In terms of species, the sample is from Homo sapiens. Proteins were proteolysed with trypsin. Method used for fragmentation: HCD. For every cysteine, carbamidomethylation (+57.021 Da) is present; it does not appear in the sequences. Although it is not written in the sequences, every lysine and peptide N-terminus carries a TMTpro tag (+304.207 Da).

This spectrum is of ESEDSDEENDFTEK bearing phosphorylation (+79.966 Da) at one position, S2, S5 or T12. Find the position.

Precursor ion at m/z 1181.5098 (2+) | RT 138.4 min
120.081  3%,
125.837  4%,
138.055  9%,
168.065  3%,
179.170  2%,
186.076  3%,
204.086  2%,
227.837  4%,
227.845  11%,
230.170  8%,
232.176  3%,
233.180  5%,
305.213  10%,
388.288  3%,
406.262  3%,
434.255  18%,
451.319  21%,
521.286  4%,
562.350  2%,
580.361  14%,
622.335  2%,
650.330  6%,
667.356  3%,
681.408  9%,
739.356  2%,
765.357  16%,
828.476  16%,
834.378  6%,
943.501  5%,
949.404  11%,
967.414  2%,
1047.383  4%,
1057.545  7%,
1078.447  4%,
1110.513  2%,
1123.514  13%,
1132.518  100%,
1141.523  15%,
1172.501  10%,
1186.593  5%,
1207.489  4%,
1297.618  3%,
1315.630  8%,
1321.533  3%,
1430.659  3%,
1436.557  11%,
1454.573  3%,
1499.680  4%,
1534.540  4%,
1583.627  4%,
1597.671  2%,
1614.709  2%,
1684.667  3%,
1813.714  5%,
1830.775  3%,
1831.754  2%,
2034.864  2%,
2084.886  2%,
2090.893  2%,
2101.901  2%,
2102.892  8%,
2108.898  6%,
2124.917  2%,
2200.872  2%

ESEDS[Phospho]DEENDFTEK, modified at S5. The ion evidence from b2+ at 521.286, b3+ at 650.330 and b4+ at 765.357 matches a modified S5 and not a modification on S2. Compatible with y3+ at 681.408, y4+ at 828.476 and y8+ at 1315.630: S5. Not compatible: T12.

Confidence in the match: near certain, 99%
Identified fragments:
immonium F	120.081
whole tag	305.213
a1+	406.262
b1+	434.255
y1+	451.319
b2+	521.286
y2-H2O+	562.350
y2+	580.361
a3+	622.335
b3+	650.330
y3+	681.408
b4+	765.357
y4+	828.476
b5-H3PO4+	834.378
y5+	943.501
b6-H3PO4+	949.404
b6+	1047.383
y6+	1057.545
b7-H3PO4+	1078.447
parent-H3PO4++	1132.518
parent-H2O++	1172.501
y7+	1186.593
b8-H3PO4+	1207.489
y8-H2O+	1297.618
y8+	1315.630
b9-H3PO4+	1321.533
y9+	1430.659
b10-H3PO4+	1436.557
y10-H3PO4+	1499.680
b10+	1534.540
b11-H3PO4+	1583.627
y11-H3PO4+	1614.709
b12-H3PO4+	1684.667
b13-H3PO4+	1813.714
y13-H3PO4+	1830.775